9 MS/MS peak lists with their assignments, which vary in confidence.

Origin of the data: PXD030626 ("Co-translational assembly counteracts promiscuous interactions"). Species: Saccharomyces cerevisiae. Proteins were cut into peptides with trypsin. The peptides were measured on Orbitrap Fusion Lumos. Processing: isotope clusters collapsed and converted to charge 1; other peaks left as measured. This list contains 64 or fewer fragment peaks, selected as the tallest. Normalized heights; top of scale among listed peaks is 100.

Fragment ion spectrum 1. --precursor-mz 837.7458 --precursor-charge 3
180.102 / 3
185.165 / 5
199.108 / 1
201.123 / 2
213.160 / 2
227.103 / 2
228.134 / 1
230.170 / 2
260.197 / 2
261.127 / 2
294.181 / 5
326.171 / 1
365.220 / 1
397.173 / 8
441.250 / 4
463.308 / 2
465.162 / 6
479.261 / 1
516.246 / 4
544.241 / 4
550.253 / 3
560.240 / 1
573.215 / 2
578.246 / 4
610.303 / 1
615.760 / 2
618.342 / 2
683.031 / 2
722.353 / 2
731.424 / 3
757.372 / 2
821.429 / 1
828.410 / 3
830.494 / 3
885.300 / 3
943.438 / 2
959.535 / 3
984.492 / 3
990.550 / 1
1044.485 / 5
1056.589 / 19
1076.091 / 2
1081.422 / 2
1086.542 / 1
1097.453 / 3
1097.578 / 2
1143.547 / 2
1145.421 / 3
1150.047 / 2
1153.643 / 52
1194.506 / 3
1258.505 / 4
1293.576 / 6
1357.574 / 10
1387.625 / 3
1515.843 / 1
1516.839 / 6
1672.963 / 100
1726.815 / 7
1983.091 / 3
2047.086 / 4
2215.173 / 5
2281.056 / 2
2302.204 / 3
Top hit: VLQDSLQPNKDEVTDAFMNAFK selected as M+1
Posterior probability: 90%
Elemental formula: C110H172N28O37S
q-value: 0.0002
Protein's organism: Saccharomyces cerevisiae
Observed mass: 2510.216 Da (M+1 peak)
What each peak is: 185.165 -> a2; 213.160 -> b2; 294.181 -> y2; 365.220 -> y3; 479.261 -> y4; 610.303 -> y5; 757.372 -> y6; 828.410 -> y7; 943.438 -> y8; 984.492 -> y17++; 1044.485 -> y9; 1143.547 -> y10; 1387.625 -> y12; 1726.815 -> y15; 2281.056 -> y20-NH3

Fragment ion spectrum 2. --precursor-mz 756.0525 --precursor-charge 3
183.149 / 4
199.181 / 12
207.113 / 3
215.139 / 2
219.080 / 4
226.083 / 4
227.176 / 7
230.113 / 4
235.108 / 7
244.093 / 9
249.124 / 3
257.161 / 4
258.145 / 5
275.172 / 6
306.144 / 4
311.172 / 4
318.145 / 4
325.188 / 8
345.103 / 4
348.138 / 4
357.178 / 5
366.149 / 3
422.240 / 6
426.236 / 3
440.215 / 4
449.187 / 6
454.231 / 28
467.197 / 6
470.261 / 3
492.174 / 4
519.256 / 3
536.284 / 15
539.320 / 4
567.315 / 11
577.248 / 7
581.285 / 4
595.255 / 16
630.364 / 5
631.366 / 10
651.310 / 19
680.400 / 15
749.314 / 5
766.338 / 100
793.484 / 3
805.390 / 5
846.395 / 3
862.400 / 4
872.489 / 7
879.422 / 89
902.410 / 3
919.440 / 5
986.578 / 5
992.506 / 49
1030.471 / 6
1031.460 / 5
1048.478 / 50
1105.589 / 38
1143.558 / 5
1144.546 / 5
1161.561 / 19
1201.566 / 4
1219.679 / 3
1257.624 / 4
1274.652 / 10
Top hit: MSFTQPINEILILN[Deamidated]DNFQK
Posterior probability: 99%
Elemental formula: C102H160N24O32S
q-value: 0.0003
Protein's organism: Saccharomyces cerevisiae
Observed mass: 2265.136 Da
What each peak is: 199.181 -> internal IL-CO; 207.113 -> internal SF-CO; 219.080 -> b2; 226.083 -> internal NE-H2O; 227.176 -> internal IL; 230.113 -> internal TQ; 235.108 -> internal SF; 244.093 -> internal NE; 249.124 -> internal FT; 257.161 -> y2-H2O; 258.145 -> y2-NH3; 275.172 -> y2; 325.188 -> internal PIN; 345.103 -> internal N[Deamidated]DN; 348.138 -> b3-H2O; 357.178 -> internal INE; 366.149 -> b3; 422.240 -> y3; 440.215 -> y7++; 449.187 -> b4-H2O; 454.231 -> internal PINE; 467.197 -> b4; 470.261 -> internal INEI; 492.174 -> internal N[Deamidated]DNF; 519.256 -> y4-NH3; 536.284 -> y4; 567.315 -> internal PINEI; 577.248 -> b5-H2O; 595.255 -> b5; 651.310 -> y5; 680.400 -> internal PINEIL; 749.314 -> y6-NH3; 766.338 -> y6; 805.390 -> b7; 862.400 -> y7-NH3; 879.422 -> y7; 902.410 -> b8-NH3; 919.440 -> b8; 992.506 -> y8; 1030.471 -> b9-H2O; 1031.460 -> b9-NH3; 1048.478 -> b9; 1105.589 -> y9; 1143.558 -> b10-H2O; 1144.546 -> b10-NH3; 1161.561 -> b10; 1257.624 -> b11-NH3; 1274.652 -> b11

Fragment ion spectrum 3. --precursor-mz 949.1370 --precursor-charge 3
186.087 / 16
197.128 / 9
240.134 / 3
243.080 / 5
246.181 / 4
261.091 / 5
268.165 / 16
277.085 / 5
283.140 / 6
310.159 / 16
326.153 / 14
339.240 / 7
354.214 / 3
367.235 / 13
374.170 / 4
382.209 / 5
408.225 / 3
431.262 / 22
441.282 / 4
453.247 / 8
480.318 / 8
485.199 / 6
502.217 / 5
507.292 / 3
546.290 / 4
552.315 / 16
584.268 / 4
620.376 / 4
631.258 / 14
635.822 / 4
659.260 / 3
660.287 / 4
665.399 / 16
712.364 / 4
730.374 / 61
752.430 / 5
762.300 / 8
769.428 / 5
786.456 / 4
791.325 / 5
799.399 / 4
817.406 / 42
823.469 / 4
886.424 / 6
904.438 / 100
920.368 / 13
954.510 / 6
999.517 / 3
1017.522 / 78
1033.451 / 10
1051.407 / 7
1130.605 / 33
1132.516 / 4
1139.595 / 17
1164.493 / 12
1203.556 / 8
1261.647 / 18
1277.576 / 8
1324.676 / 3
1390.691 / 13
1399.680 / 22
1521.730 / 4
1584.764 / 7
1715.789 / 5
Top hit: GQPVAVLSAM[Oxidation]K[Biotin]MEMIISSPSDGQVK
Posterior probability: 80%
Could also be: GQPVAVLSAMK[Biotin]M[Oxidation]EMIISSPSDGQVK (prob. 10%)
Protein's organism: Saccharomyces cerevisiae
Observed mass: 2844.389 Da
What each peak is (best match): 186.087 -> b2; 197.128 -> internal PV; 243.080 -> internal ME-H2O; 246.181 -> y2; 261.091 -> internal ME; 268.165 -> internal PVA; 283.140 -> b3; 354.214 -> a4; 367.235 -> internal PVAV; 382.209 -> b4; 431.262 -> y4; 453.247 -> b5; 480.318 -> internal PVAVL; 485.199 -> internal PSDGQ; 502.217 -> internal M[Oxidation]K[Biotin]; 546.290 -> y5; 552.315 -> b6; 584.268 -> internal PSDGQV; 660.287 -> internal SAM[Oxidation]K[Biotin]; 665.399 -> b7; 712.364 -> y7-H2O; 730.374 -> y7; 752.430 -> b8; 762.300 -> internal M[Oxidation]K[Biotin]ME; 799.399 -> y8-H2O; 817.406 -> y8; 823.469 -> b9; 886.424 -> y9-H2O; 904.438 -> y9; 999.517 -> y10-H2O; 1017.522 -> y10; 1130.605 -> y11; 1261.647 -> y12; 1324.676 -> b11; 1390.691 -> y13; 1521.730 -> y14; 1584.764 -> b13; 1715.789 -> b14

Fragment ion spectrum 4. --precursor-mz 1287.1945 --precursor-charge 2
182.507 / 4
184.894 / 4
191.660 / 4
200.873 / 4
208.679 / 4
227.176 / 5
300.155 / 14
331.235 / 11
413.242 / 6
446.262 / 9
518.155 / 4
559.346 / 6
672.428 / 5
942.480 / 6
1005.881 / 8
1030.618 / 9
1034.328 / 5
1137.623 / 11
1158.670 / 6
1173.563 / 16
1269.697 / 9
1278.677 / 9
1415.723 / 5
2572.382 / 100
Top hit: IADLFFSQNHIQQGTSLLLDALK selected as M+1
Posterior probability: 90%
Elemental formula: C117H186N30O35
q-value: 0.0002
Protein's organism: Saccharomyces cerevisiae
Observed mass: 2572.374 Da (M+1 peak)
What each peak is: 300.155 -> b3; 331.235 -> y3; 413.242 -> b4; 446.262 -> y4; 559.346 -> y5; 672.428 -> y6; 942.480 -> b17-NH3++; 1030.618 -> y10; 1158.670 -> y11; 1173.563 -> b10; 1269.697 -> y12-NH3; 2572.382 -> prec

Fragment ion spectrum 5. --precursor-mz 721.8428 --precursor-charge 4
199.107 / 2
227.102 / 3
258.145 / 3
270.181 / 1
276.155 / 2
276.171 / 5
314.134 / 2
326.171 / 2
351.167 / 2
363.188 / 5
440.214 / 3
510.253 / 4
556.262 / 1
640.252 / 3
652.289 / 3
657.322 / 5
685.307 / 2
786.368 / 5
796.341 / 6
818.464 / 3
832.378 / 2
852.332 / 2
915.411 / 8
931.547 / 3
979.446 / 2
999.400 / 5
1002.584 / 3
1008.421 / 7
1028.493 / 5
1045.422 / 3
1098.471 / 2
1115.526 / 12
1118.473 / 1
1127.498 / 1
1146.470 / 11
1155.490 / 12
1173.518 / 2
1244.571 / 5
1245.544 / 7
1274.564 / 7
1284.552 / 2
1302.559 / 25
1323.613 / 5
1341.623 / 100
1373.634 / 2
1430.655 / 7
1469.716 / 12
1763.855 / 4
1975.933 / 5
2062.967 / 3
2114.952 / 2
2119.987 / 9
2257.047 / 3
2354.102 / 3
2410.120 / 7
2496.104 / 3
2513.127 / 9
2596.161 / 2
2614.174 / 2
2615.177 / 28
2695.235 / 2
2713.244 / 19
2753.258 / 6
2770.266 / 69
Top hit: IGVTCGPHGSPDFFKPESIEEFFSEK
Posterior probability: 99%
Elemental formula: C132H190N30O41S
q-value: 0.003
Protein's organism: Saccharomyces cerevisiae
Observed mass: 2883.342 Da
What each peak is: 199.107 -> internal PE-CO; 227.102 -> internal PE; 258.145 -> y2-H2O; 270.181 -> b3; 276.155 -> y2; 276.171 -> internal FK; 314.134 -> internal PES; 363.188 -> y3; 510.253 -> y4; 556.262 -> internal PESIE; 657.322 -> y5; 685.307 -> internal PESIEE; 786.368 -> y6; 915.411 -> y7; 1028.493 -> y8; 1115.526 -> y9; 1244.571 -> y10; 1323.613 -> y11-H2O; 1341.623 -> y11; 1469.716 -> y12; 1763.855 -> y14; 1975.933 -> y16; 2062.967 -> y17; 2119.987 -> y18; 2257.047 -> y19; 2354.102 -> y20; 2496.104 -> y22-H2O; 2615.177 -> y23; 2753.258 -> y25-H2O

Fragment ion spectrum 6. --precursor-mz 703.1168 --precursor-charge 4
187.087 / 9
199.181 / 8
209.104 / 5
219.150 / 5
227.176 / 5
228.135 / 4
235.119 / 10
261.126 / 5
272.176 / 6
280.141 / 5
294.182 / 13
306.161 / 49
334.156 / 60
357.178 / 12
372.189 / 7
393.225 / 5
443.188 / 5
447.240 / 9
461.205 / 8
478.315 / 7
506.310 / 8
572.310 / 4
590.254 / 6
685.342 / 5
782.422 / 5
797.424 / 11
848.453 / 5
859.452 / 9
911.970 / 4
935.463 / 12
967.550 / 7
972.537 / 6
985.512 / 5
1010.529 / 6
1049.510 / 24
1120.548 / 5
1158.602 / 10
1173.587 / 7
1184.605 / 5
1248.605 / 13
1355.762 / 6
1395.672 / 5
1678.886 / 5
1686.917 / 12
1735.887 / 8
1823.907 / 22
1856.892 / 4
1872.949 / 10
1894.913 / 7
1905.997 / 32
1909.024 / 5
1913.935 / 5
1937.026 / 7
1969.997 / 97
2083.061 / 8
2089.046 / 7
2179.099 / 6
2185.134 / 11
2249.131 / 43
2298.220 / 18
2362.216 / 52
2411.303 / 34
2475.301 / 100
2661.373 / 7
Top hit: FWLIAAHPHINLFGAAHDSGIM[Oxidation]VFK selected as M+1
Posterior probability: 99%
Elemental formula: C134H194N34O31S
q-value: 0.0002
Protein's organism: Saccharomyces cerevisiae
Observed mass: 2808.438 Da (M+1 peak)
What each peak is: 199.181 -> internal LI-CO; 209.104 -> internal AH; 227.176 -> internal LI; 228.135 -> internal IN; 235.119 -> internal HP; 261.126 -> internal IM[Oxidation]; 280.141 -> internal AAH; 294.182 -> y2; 306.161 -> a2; 334.156 -> b2; 393.225 -> internal IAAH; 447.240 -> b3; 797.424 -> y7; 848.453 -> y8-CH4SO; 985.512 -> y18++; 1049.510 -> y9; 1120.548 -> y10; 1184.605 -> y12-CH4SO; 1248.605 -> y12; 1395.672 -> y13; 1735.887 -> y16; 1872.949 -> y17; 1905.997 -> y18-CH4SO; 1969.997 -> y18; 2089.046 -> y19-H2O; 2185.134 -> y21-CH4SO; 2249.131 -> y21; 2298.220 -> y22-CH4SO; 2362.216 -> y22; 2411.303 -> y23-CH4SO; 2475.301 -> y23; 2661.373 -> y24

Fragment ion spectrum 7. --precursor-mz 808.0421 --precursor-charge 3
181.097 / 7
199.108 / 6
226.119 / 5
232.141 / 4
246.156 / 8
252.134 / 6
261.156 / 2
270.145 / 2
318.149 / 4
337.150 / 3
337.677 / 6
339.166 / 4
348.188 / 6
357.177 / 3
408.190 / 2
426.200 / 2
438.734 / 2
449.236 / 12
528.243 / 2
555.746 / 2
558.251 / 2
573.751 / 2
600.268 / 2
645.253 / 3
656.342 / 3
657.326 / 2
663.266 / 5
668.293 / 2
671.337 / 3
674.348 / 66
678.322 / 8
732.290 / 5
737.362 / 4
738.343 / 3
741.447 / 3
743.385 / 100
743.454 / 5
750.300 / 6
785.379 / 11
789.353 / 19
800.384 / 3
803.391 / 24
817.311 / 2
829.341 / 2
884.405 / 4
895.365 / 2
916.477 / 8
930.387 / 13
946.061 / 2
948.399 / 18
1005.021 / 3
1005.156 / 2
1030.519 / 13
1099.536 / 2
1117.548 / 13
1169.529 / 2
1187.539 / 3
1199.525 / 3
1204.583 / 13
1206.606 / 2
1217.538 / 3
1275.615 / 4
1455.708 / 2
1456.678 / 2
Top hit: LGM[Oxidation]TEDSPTPTASSNIEPQTSNK selected as M+1
Posterior probability: 99%
Elemental formula: C98H161N27O42S
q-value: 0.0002
Protein's organism: Saccharomyces cerevisiae
Observed mass: 2421.104 Da (M+1 peak)
What each peak is: 181.097 -> internal PT-H2O; 199.108 -> internal PT; 226.119 -> internal PQ; 252.134 -> internal PTA-H2O; 261.156 -> y2; 270.145 -> internal PTA; 318.149 -> b3; 337.677 -> y6++; 339.166 -> internal NIE-H2O; 348.188 -> y3; 357.177 -> internal NIE; 449.236 -> y4; 528.243 -> internal PQTSN; 558.251 -> internal PTASSN; 645.253 -> b6-H2O; 656.342 -> y6-H2O; 657.326 -> y6-NH3; 663.266 -> b6; 674.348 -> y6; 732.290 -> b7-H2O; 737.362 -> y14++; 750.300 -> b7; 785.379 -> y7-H2O; 803.391 -> y7; 829.341 -> b8-H2O; 884.405 -> b9-CH4SO; 916.477 -> y8; 930.387 -> b9-H2O; 948.399 -> b9; 1030.519 -> y9; 1099.536 -> y10-H2O; 1117.548 -> y10; 1199.525 -> b12-H2O; 1204.583 -> y11; 1217.538 -> b12; 1275.615 -> y12; 1455.708 -> y14-H2O

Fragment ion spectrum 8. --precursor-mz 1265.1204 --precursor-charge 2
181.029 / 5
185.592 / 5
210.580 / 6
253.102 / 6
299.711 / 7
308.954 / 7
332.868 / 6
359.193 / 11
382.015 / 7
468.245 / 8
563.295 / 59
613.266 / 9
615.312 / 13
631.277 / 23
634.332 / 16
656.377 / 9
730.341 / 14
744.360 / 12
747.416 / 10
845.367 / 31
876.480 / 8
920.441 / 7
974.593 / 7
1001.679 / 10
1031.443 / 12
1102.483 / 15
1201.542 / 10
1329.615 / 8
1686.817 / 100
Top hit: IGMAEEIVPLFQVAWN[Deamidated]DAANPDK
Posterior probability: 99%
Elemental formula: C114H173N27O36S
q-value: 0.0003
Protein's organism: Saccharomyces cerevisiae
Observed mass: 2528.226 Da
What each peak is: 359.193 -> y3; 613.266 -> b6-H2O; 615.312 -> y6; 631.277 -> b6; 656.377 -> internal PLFQVA; 730.341 -> y7; 744.360 -> b7; 845.367 -> y8; 1031.443 -> y9; 1102.483 -> y10; 1201.542 -> y11; 1329.615 -> y12; 1686.817 -> y15

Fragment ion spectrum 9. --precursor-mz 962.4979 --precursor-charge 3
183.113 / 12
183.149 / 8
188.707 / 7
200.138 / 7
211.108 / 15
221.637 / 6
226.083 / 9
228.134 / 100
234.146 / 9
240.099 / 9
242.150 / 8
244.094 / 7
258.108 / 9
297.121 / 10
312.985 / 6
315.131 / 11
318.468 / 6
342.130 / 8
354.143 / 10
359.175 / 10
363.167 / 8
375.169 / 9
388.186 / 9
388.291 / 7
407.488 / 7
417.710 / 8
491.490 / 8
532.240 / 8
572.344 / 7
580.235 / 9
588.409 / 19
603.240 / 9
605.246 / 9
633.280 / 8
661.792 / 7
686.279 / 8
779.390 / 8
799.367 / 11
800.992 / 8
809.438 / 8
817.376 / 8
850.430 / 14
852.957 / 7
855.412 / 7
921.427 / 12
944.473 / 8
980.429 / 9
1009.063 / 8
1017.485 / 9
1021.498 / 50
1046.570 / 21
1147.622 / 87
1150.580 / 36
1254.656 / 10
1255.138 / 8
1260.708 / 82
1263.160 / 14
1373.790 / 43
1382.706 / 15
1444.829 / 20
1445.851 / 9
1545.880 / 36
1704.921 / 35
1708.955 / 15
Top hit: LNMPDEFNTLYTAIITDDLDTVLKK selected as M+2
Posterior probability: 90%
Elemental formula: C129H207N29O43S
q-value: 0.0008
Protein's organism: Saccharomyces cerevisiae
Observed mass: 2884.472 Da (M+2 peak)
What each peak is: 200.138 -> a2; 211.108 -> b2-NH3; 228.134 -> b2; 342.130 -> internal PDE; 359.175 -> b3; 363.167 -> internal FNT; 388.291 -> y3; 588.409 -> y5; 603.240 -> internal PDEFN; 1046.570 -> y9; 1147.622 -> y10; 1260.708 -> y11; 1263.160 -> y22++; 1373.790 -> y12; 1444.829 -> y13; 1545.880 -> y14